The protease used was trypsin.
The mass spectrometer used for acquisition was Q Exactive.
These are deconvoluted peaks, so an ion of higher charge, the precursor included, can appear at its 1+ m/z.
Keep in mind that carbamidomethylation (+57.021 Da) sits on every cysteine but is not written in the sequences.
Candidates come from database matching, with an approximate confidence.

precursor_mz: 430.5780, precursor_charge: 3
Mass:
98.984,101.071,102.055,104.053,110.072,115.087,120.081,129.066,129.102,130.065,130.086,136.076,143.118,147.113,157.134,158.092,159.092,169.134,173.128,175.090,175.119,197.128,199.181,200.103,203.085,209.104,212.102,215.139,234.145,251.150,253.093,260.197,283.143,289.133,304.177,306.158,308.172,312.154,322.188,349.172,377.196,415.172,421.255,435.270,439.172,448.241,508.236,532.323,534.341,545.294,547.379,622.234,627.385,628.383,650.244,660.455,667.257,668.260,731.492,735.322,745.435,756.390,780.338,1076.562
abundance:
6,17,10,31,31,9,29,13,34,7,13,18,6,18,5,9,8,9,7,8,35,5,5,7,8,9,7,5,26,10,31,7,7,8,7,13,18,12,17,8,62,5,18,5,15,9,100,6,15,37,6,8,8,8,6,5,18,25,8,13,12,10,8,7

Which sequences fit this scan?
LGIHLPNPVDSK (confident)

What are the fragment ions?
- 545.29: y5
- 129.10: y1-H2O
- 110.07: imm H
- 234.15: y2
- 147.11: y1
- 421.26: b4
- 308.17: internal-GIH
- 534.34: b5
- 130.09: y1-NH3
- 312.15: internal-PVD
- 745.44: b7
- 756.39: y7
- 448.24: y4
- 349.17: y3
- 175.09: y3 2+
- 143.12: a2

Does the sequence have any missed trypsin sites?
No, none.

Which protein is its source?
PIH1D1/2/3 CS-like domain-containing protein (NEMVEDRAFT_v1g182461, A7RVM5), residues 148 to 159.

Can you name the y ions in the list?
y1, y2, y3, y4, y5 and y7.